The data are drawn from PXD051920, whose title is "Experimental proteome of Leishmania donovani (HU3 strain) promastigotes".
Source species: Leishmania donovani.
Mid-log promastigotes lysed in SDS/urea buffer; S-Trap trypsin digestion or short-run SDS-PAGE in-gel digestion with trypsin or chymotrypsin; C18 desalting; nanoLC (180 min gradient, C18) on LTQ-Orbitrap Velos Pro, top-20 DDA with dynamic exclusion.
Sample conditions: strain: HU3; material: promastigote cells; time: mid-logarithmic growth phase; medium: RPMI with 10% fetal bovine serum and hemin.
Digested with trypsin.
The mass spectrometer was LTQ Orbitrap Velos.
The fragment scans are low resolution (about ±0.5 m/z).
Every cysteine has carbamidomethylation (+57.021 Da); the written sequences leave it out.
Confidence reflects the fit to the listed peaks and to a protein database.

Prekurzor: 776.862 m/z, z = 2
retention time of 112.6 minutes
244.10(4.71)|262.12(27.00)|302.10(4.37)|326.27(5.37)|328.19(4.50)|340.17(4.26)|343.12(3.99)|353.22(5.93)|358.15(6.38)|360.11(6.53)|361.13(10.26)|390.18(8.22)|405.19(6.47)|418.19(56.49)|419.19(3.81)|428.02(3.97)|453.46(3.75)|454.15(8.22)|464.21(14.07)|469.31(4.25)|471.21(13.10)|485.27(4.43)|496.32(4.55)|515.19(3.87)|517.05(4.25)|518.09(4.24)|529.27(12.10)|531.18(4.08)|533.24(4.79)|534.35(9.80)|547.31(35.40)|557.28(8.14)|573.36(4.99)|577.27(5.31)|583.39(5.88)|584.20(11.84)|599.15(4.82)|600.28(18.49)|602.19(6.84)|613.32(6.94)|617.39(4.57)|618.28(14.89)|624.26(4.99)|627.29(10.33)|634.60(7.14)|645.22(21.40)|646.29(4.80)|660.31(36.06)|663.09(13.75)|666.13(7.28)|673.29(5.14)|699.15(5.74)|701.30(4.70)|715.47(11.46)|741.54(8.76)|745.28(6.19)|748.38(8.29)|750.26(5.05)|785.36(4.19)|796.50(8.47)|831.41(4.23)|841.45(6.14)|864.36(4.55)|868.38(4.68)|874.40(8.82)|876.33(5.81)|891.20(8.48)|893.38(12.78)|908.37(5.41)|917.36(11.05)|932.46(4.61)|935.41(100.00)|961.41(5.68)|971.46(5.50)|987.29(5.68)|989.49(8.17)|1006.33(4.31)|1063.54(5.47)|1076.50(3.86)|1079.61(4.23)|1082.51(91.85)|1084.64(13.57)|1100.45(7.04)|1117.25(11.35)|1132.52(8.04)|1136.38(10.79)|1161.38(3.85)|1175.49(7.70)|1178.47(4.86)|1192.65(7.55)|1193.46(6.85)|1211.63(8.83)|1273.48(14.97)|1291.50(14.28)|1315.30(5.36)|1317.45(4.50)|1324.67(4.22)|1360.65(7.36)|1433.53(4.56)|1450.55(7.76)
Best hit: LDNQFCDLEGVSR, probability 0.99
Mods: only the fixed ones
Chemical formula: C64H101N19O24S
Matched intensity: 53%
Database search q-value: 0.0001
Observed mass: 1551.709 Da
Annotated peaks: 935.41 [y8], 1082.51 [y9], 418.19 [y4], 660.31 [y6], 547.31 [y5], 262.12 [y2], 600.28 [b5-H2O], 1273.48 [b11-H2O], 618.28 [b5], 1291.50 [b11], 663.09 [y11^2], 471.21 [b4], 893.38 [b7], 529.27 [y5-H2O], 917.36 [y8-H2O], 361.13 [y3], 454.15 [b4-NH3], 1175.49 [b10-NH3], 1360.65 [b12-H2O], 876.33 [b7-NH3], 326.27 [b3-NH3], 750.26 [a6], 244.10 [y2-H2O], 1006.33 [b8], 1324.67 [y11], 343.12 [b3], 419.19 [y4 iso1]